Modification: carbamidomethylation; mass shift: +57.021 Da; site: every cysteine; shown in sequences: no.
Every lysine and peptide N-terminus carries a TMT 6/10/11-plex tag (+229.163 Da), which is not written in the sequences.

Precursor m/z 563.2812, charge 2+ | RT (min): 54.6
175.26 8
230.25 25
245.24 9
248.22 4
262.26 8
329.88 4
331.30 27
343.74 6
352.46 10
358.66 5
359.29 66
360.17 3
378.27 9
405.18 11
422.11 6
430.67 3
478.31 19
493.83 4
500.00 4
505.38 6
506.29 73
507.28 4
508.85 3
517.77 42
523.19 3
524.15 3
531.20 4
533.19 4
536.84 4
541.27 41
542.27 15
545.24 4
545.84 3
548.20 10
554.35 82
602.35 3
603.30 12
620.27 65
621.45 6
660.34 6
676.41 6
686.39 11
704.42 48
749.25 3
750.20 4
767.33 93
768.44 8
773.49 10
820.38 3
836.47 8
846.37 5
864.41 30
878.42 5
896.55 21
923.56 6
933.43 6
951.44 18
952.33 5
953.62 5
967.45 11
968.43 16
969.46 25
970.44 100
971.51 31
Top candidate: EFPTCSR
ID confidence: very strong, 99%
Modifications: only the fixed ones; Chemical formula: C45[13C]4H77N12[15N]O15S; Precursor mass error: -0.8 ppm; Intensity explained: 57%; Bonds covered: 6 of 6; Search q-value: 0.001; Species: Paratrimastix pyriformis; Stretches of unproven order: none
Identified fragments:
175.26 8 y1
230.25 25 unknown
245.24 9 unknown
248.22 4 unknown
262.26 8 unknown
329.88 4 unknown
331.30 27 a1
343.74 6 unknown
352.46 10 unknown
358.66 5 unknown
359.29 66 b1
360.17 3 b1 M+1
378.27 9 unknown
405.18 11 y3-NH3
422.11 6 y3
430.67 3 unknown
478.31 19 a2
493.83 4 unknown
500.00 4 unknown
505.38 6 unknown
506.29 73 b2
507.28 4 b2 M+1
508.85 3 unknown
517.77 42 unknown
523.19 3 y4
524.15 3 unknown
531.20 4 unknown
533.19 4 unknown
536.84 4 unknown
541.27 41 unknown
542.27 15 unknown
545.24 4 unknown
545.84 3 unknown
548.20 10 unknown
554.35 82 precursor-H2O++
602.35 3 y5-H2O
603.30 12 b3
620.27 65 y5
621.45 6 y5 M+1
660.34 6 unknown
676.41 6 a4
686.39 11 b4-H2O
704.42 48 b4
749.25 3 y6-H2O
750.20 4 unknown
767.33 93 y6
768.44 8 y6 M+1
773.49 10 unknown
820.38 3 unknown
836.47 8 a5
846.37 5 b5-H2O
864.41 30 b5
878.42 5 unknown
896.55 21 unknown
923.56 6 unknown
933.43 6 b6-H2O
951.44 18 b6
952.33 5 b6 M+1
953.62 5 unknown
967.45 11 unknown
968.43 16 unknown
969.46 25 unknown
970.44 100 unknown
971.51 31 unknown

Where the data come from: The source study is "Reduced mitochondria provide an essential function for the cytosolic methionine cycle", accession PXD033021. Sample species: Paratrimastix pyriformis. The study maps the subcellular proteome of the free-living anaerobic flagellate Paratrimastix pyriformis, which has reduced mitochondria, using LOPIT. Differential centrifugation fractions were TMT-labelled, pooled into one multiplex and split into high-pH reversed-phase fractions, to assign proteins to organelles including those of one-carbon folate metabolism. Conditions of this sample: material: cells; tmt channels: differential centrifugation subcellular fractions (LOPIT). Digestion enzyme: trypsin. Mass spectrometer: Orbitrap Fusion. Fragmentation method: CID. Expect fragment mass errors of up to 0.5 m/z.